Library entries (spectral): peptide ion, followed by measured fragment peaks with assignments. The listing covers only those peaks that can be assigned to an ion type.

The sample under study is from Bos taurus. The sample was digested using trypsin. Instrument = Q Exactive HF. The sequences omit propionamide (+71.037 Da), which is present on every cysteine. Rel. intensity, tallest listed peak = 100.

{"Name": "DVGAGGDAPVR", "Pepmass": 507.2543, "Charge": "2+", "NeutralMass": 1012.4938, "moz": [72.081,101.071,129.066,169.097,175.119,187.108,215.102,254.115,272.123,343.161,371.238,391.200,442.278,557.301,614.322,671.345,742.382,799.403], "h": [26,14,14,5,17,100,32,3,33,5,7,7,29,6,7,44,6,49], "assignment": ["imm V","GA-28 internal","GA internal","AP internal","y1","a2","b2","b3-18","b3","b4","y3","y9-18(2+)","y4","y5","y6","y7","y8","y9"]}
Confidence: 99%